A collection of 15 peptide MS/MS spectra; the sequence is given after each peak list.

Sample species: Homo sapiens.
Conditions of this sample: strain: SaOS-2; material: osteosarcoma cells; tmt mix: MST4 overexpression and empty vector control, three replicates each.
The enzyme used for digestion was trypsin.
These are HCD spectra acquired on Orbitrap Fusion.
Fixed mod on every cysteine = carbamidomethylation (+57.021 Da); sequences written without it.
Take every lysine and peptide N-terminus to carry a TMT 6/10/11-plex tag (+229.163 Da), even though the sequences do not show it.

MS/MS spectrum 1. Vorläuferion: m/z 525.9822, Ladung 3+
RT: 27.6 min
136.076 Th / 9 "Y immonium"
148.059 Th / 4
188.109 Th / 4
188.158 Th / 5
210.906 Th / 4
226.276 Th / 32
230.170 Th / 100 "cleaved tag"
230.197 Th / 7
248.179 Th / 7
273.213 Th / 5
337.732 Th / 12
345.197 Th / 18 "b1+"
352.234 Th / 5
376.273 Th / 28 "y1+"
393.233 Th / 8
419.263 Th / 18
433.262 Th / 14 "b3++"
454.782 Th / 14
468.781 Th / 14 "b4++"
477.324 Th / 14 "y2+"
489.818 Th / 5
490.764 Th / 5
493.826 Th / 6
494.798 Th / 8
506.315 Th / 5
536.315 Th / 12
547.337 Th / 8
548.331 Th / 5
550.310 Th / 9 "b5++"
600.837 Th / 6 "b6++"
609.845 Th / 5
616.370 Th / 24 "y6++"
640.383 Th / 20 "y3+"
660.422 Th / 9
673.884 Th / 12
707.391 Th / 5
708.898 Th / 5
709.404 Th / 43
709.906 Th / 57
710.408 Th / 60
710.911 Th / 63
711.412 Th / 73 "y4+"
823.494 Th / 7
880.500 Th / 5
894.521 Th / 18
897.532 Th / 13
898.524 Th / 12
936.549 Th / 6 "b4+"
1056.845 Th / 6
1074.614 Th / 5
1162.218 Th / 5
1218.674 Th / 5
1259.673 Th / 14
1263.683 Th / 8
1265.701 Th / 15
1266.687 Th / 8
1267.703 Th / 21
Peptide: DKYAYTK
Confidence: firm, 99%
Modified residues: only the fixed ones
Monoisotopic mass: 1574.9277 Da
Species: Homo sapiens

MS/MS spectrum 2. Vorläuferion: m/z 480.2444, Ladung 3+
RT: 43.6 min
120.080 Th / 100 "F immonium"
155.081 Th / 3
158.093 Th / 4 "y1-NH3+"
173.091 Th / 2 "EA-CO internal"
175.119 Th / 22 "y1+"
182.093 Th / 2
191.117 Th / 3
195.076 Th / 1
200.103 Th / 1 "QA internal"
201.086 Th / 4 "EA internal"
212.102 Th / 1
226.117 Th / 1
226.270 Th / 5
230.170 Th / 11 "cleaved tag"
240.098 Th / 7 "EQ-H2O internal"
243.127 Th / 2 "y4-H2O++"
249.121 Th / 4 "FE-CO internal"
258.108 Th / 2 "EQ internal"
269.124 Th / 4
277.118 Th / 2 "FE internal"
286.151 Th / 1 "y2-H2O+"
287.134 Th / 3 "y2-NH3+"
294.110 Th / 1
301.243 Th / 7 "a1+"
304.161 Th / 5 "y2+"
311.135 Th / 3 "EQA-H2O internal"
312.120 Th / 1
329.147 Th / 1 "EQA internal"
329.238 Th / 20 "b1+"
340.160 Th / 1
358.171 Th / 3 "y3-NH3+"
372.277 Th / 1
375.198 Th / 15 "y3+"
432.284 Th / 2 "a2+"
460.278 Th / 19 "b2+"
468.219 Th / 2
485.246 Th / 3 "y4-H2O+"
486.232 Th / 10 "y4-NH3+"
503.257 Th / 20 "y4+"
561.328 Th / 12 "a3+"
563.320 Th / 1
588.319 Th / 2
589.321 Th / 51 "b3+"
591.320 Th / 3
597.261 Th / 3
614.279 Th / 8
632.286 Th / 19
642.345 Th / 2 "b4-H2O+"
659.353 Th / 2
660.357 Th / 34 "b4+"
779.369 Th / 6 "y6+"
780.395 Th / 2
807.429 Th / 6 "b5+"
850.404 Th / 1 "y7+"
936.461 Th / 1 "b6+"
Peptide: VMEAFEQAER
Confidence: firm, 99%
Modified residues: only the fixed ones
Monoisotopic mass: 1437.7125 Da
Species: Homo sapiens

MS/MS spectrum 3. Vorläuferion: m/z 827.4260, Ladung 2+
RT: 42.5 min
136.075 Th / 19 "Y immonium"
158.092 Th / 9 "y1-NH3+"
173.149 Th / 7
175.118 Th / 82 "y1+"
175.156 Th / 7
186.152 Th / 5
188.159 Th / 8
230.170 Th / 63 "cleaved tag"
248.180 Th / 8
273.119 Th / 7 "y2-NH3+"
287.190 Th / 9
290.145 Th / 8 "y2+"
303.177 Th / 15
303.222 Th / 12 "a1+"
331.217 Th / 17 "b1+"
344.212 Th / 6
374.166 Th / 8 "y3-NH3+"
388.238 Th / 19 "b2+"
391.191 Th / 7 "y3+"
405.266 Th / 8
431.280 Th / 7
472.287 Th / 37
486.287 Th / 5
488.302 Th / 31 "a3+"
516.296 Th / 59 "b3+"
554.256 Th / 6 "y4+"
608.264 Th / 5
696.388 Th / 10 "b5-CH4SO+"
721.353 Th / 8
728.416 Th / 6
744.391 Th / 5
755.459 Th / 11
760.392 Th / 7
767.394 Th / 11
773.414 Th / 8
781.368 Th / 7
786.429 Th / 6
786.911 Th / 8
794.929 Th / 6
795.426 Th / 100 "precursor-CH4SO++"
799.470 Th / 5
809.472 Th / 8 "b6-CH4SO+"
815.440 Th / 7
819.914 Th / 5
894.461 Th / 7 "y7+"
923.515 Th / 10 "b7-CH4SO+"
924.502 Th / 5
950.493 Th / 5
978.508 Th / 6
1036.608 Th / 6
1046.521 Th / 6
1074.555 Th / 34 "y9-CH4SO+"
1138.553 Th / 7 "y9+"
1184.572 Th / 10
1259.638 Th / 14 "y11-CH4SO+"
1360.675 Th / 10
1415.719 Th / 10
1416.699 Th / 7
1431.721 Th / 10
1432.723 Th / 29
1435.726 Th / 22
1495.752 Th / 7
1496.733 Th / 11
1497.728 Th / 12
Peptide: TGQPM[Oxidation]INLYTDR
Confidence: firm, 99%
Modified residues: oxidation on M5
Monoisotopic mass: 1652.8395 Da
Species: Homo sapiens

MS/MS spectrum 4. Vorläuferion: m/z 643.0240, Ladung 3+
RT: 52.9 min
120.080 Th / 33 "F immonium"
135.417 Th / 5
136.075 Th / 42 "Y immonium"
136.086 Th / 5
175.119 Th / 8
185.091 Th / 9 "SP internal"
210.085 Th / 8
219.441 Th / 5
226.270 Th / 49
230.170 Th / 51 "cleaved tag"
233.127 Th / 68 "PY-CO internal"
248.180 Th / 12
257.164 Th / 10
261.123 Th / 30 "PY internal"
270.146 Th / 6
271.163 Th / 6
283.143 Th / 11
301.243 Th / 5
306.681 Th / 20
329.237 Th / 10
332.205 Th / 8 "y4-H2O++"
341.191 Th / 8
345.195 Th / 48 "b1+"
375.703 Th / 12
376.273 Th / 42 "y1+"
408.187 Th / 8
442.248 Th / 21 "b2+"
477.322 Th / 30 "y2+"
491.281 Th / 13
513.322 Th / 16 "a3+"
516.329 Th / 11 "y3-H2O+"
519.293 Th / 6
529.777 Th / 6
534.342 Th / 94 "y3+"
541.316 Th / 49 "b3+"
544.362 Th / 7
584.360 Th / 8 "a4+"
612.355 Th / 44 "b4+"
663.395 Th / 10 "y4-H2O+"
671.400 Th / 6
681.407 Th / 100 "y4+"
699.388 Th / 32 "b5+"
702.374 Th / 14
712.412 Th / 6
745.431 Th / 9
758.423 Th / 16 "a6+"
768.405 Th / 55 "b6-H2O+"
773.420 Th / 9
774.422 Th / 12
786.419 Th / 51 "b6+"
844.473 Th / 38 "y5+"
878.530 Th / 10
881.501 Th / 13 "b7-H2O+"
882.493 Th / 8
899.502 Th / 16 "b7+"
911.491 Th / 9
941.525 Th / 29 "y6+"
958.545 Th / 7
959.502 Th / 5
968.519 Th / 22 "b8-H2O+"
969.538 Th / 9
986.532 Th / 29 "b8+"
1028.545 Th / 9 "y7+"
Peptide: DPVASSLSPYFGTK
Confidence: firm, 99%
Modified residues: only the fixed ones
Monoisotopic mass: 1926.0504 Da
Species: Homo sapiens

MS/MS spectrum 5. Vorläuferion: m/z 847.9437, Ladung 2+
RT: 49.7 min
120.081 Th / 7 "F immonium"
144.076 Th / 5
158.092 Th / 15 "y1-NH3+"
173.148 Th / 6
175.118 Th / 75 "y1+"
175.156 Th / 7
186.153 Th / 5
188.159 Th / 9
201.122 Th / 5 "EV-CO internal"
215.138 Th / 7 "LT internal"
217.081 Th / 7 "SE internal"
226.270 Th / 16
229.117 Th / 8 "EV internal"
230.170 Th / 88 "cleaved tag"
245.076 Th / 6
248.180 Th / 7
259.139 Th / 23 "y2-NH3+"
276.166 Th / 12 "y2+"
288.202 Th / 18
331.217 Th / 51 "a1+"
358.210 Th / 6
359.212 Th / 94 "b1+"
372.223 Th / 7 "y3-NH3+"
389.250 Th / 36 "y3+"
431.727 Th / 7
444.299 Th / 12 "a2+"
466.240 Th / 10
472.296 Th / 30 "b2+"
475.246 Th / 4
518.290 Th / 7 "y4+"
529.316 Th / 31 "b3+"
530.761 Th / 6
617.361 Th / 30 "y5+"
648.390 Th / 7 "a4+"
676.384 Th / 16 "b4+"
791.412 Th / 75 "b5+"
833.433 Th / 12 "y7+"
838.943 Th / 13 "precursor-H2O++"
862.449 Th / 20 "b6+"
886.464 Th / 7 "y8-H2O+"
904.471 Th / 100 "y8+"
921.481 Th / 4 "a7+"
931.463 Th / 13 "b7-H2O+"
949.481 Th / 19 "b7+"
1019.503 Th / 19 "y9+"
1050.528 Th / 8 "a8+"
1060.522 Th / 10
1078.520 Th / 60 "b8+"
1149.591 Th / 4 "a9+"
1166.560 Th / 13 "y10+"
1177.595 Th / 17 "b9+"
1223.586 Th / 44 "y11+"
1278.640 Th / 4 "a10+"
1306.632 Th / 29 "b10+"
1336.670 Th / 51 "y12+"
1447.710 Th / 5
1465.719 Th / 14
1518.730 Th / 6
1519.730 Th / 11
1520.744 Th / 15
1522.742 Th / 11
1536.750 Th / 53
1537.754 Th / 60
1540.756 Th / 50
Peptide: ELGFDASEVELTR
Confidence: firm, 99%
Modified residues: only the fixed ones
Monoisotopic mass: 1693.8726 Da
Species: Homo sapiens

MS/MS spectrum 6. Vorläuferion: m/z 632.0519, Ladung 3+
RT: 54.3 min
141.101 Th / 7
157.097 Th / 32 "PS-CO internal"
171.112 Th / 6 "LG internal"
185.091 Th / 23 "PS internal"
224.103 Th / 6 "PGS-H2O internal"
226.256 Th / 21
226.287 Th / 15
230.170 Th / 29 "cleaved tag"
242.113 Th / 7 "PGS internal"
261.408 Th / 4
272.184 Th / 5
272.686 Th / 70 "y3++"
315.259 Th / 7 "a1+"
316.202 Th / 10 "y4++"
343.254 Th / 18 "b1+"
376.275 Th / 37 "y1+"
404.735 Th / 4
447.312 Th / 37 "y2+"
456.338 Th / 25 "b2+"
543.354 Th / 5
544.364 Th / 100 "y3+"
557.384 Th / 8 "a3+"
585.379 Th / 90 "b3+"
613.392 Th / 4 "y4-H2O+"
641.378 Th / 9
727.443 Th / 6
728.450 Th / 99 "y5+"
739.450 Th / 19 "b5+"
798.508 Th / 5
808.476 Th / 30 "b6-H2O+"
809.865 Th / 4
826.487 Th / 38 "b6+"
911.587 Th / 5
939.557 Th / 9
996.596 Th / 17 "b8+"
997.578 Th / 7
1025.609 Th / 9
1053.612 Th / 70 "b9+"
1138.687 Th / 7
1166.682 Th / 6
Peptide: LLEPGSLGGIPSPAK
Confidence: firm, 99%
Modified residues: only the fixed ones
Monoisotopic mass: 1893.1341 Da
Species: Homo sapiens

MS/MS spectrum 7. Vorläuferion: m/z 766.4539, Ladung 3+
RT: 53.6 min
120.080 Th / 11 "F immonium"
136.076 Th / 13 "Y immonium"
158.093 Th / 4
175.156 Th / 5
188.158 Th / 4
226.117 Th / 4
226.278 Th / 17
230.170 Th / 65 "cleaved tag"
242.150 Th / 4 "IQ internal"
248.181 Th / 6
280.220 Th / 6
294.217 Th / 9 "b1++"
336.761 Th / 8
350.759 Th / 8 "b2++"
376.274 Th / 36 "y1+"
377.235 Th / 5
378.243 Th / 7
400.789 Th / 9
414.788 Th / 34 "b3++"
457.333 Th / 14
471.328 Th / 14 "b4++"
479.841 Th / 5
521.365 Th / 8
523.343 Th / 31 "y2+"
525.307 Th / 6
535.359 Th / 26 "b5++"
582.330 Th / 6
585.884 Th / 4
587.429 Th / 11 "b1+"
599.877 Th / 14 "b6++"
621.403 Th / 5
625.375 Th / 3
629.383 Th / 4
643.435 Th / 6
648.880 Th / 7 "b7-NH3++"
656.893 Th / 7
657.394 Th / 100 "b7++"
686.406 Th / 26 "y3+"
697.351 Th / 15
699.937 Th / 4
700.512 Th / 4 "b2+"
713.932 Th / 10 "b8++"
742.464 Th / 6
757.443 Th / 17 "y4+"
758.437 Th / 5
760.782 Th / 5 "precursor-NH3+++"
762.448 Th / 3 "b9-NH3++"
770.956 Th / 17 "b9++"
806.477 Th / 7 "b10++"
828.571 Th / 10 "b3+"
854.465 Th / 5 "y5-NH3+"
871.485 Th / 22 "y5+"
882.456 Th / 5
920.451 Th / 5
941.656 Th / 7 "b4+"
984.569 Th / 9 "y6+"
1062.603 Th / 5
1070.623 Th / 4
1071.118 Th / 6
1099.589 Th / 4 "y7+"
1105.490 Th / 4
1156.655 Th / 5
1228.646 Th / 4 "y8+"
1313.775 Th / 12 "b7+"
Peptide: KIQLQEDINAYFK
Confidence: firm, 99%
Modified residues: only the fixed ones
Monoisotopic mass: 2296.3400 Da
Species: Homo sapiens

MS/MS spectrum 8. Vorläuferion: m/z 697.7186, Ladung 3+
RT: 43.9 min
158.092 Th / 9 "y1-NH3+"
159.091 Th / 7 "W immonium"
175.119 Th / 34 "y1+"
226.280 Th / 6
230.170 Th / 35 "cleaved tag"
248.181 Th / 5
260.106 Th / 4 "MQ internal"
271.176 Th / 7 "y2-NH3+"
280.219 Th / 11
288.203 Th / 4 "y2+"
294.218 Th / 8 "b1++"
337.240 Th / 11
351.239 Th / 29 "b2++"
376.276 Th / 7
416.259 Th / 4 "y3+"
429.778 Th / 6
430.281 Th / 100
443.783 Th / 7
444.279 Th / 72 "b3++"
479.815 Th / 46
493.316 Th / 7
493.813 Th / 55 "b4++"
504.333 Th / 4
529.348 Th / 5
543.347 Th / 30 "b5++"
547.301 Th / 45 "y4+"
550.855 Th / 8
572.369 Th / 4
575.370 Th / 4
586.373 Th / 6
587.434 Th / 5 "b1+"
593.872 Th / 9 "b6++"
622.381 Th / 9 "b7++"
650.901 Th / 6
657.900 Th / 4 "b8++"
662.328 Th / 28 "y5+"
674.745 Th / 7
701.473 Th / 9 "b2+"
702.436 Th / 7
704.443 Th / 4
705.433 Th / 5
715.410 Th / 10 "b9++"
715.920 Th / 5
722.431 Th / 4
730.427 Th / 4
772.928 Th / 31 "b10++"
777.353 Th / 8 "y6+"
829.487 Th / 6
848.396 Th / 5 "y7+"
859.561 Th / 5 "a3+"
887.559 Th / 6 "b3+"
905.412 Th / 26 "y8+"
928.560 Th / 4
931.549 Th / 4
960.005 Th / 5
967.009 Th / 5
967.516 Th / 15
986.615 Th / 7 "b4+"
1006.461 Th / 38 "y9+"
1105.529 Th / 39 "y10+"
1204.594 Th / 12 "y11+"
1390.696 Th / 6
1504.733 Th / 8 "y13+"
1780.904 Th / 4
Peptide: KNWVVTGADDMQIR
Confidence: firm, 99%
Modified residues: only the fixed ones
Monoisotopic mass: 2090.1348 Da
Species: Homo sapiens

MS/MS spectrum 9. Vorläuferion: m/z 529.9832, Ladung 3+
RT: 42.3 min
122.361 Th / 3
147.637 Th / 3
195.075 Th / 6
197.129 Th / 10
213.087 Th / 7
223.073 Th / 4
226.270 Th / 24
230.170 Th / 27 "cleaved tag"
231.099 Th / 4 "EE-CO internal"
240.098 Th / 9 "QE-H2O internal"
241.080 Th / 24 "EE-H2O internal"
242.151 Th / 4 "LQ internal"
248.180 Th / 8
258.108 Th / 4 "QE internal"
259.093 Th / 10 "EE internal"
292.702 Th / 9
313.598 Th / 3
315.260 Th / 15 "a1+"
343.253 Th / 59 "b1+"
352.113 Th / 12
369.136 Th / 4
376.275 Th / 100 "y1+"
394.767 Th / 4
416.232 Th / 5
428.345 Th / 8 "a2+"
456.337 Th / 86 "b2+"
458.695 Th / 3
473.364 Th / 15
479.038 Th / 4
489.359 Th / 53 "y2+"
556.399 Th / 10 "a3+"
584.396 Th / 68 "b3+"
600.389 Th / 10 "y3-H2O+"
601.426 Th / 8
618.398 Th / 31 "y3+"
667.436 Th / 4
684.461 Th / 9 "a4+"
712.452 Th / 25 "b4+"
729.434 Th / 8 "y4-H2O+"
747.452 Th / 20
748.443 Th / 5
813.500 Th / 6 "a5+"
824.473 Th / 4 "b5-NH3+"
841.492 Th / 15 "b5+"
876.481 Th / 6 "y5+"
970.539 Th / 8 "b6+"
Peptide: LLQQEEEIK
Confidence: firm, 99%
Modified residues: only the fixed ones
Monoisotopic mass: 1586.9285 Da
Species: Homo sapiens

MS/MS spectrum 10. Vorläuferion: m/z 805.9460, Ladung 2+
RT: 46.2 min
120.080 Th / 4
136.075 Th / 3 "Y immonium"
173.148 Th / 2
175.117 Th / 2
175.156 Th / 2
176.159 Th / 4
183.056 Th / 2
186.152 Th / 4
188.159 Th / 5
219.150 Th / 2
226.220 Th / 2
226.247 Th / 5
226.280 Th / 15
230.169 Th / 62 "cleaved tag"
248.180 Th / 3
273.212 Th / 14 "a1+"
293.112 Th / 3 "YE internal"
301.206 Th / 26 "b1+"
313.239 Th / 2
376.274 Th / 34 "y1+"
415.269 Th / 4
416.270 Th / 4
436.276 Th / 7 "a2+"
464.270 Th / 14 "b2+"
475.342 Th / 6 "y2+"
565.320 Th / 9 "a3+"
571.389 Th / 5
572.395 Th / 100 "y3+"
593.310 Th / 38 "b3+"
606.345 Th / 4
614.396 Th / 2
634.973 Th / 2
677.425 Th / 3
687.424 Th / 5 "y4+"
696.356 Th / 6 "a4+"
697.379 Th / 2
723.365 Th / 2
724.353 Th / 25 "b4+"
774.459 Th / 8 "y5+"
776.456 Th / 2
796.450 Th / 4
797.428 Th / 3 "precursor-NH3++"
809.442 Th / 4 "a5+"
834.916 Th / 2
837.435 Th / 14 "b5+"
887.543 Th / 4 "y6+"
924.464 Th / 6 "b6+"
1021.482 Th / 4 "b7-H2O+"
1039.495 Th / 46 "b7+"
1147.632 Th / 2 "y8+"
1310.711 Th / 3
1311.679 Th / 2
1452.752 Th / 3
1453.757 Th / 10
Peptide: AYEMLSDPVK
Confidence: firm, 99%
Modified residues: only the fixed ones
Monoisotopic mass: 1609.8791 Da
Species: Homo sapiens

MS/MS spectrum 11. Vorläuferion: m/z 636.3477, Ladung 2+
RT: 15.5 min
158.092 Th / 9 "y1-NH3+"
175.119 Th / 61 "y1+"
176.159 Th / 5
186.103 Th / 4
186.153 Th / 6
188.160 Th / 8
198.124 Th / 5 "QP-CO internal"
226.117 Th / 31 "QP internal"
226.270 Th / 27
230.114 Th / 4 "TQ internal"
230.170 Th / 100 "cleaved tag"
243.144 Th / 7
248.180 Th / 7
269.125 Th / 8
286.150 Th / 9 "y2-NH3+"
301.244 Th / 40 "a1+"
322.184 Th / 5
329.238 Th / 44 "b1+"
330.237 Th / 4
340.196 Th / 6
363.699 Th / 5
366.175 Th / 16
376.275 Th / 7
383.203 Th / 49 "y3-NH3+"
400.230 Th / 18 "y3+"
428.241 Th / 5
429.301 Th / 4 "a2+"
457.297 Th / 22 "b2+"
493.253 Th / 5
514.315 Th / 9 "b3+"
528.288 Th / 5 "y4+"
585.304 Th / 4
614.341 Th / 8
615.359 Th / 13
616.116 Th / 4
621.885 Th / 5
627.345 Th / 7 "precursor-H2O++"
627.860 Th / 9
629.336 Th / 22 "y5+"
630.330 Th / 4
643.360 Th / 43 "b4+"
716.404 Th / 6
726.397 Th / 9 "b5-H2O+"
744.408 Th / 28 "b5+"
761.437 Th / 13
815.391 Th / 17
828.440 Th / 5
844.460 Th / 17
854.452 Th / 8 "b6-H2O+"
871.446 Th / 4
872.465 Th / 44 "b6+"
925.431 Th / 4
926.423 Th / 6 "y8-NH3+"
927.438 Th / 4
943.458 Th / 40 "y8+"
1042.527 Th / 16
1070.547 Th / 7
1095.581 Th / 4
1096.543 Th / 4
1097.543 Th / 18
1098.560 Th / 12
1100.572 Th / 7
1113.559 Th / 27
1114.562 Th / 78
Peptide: VQGETQPQR
Confidence: firm, 99%
Modified residues: only the fixed ones
Monoisotopic mass: 1270.6833 Da
Species: Homo sapiens

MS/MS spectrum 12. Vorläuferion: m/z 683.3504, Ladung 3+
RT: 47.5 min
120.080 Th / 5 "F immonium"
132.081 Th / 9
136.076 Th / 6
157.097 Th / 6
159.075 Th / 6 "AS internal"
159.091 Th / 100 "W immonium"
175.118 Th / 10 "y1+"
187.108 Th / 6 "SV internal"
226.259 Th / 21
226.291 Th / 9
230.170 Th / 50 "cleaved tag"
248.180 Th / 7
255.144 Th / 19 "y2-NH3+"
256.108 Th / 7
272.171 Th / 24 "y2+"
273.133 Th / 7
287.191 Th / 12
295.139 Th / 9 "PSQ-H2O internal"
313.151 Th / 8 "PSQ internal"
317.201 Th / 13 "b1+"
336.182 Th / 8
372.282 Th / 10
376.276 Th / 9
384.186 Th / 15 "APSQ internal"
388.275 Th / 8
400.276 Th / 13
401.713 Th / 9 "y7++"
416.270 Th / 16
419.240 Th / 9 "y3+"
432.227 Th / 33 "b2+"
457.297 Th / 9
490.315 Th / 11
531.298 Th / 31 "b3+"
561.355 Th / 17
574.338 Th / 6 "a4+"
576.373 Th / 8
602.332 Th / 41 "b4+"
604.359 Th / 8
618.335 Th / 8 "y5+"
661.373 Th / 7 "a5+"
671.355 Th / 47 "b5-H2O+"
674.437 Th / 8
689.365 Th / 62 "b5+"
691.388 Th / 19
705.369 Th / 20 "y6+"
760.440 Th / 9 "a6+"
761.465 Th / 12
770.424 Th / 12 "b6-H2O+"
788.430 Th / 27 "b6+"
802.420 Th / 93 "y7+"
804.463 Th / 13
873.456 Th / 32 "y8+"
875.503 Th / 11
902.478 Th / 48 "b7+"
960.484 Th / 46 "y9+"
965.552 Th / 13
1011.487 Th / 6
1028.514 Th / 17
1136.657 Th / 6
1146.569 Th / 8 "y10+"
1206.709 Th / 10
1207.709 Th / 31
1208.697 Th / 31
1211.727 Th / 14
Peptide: SDVASVNWSAPSQAFPR
Confidence: firm, 99%
Modified residues: only the fixed ones
Monoisotopic mass: 2047.0326 Da
Species: Homo sapiens

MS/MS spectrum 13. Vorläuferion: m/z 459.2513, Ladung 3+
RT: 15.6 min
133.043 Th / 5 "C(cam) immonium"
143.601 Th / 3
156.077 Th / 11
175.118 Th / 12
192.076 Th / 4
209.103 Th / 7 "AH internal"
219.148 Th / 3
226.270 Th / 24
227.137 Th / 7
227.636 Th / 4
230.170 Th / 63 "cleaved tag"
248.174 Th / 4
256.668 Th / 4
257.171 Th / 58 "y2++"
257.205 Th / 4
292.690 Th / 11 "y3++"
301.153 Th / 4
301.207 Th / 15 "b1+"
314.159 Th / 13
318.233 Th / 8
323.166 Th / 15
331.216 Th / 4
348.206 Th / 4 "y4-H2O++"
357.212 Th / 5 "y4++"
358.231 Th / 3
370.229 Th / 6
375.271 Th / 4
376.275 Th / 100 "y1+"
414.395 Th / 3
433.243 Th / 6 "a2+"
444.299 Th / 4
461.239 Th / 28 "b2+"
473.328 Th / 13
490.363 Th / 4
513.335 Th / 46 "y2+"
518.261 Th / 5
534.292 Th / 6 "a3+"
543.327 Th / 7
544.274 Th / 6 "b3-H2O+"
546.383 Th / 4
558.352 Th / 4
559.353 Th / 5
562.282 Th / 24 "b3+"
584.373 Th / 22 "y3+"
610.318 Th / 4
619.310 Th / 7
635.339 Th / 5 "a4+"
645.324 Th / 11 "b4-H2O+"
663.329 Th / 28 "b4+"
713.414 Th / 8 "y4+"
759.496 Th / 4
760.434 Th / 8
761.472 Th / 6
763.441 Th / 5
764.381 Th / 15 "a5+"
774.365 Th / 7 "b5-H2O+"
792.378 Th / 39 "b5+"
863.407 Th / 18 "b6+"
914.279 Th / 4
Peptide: ACTTEAHK
Confidence: firm, 99%
Modified residues: only the fixed ones
Monoisotopic mass: 1374.7331 Da
Species: Homo sapiens

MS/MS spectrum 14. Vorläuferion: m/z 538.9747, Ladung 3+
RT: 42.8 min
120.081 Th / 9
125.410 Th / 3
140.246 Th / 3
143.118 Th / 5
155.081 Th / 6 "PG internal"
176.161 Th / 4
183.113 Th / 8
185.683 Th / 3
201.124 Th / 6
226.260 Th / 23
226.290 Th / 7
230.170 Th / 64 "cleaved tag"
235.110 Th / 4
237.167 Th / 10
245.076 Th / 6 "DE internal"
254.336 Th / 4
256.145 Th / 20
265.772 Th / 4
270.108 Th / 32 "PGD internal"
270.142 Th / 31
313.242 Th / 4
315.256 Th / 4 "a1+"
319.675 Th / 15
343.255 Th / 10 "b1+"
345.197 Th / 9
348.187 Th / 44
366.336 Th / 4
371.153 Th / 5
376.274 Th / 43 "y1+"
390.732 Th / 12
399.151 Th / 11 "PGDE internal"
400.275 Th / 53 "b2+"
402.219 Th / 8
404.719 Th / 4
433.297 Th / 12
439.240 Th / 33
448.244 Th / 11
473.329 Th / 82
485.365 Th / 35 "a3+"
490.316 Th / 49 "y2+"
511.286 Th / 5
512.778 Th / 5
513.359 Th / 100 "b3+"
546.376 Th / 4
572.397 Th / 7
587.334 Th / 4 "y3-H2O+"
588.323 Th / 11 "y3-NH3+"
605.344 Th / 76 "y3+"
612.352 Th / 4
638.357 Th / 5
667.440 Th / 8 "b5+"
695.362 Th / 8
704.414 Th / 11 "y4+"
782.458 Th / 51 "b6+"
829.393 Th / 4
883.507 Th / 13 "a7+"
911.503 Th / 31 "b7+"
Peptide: LGLPGDEVDNK
Confidence: firm, 99%
Modified residues: only the fixed ones
Monoisotopic mass: 1613.9030 Da
Species: Homo sapiens

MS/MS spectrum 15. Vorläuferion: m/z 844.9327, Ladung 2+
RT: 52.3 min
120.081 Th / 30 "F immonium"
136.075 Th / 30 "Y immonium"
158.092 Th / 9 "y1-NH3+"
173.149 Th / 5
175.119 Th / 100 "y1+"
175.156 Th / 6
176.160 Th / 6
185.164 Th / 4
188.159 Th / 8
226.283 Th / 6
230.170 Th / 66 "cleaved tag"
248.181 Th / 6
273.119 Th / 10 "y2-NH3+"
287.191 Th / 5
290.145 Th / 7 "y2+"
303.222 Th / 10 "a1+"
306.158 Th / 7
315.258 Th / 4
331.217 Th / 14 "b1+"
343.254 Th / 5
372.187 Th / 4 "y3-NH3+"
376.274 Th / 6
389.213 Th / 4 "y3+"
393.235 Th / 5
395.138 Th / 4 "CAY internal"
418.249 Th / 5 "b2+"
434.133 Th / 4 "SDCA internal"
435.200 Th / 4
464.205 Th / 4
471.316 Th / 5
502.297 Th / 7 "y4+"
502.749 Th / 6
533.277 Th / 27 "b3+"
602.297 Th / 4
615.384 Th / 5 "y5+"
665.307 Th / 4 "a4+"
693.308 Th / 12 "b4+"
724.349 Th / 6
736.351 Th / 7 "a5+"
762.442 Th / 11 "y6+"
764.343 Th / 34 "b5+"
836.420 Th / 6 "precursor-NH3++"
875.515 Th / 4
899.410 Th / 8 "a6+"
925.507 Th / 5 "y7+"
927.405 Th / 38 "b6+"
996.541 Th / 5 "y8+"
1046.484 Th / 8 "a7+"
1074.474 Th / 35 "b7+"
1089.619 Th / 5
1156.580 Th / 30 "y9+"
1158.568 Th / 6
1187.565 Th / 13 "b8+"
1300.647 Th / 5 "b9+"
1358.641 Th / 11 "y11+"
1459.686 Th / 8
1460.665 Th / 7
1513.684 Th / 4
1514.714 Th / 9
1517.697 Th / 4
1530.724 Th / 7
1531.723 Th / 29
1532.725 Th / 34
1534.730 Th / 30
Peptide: TSDCAYFILVDR
Confidence: firm, 99%
Modified residues: only the fixed ones
Monoisotopic mass: 1687.8442 Da
Species: Homo sapiens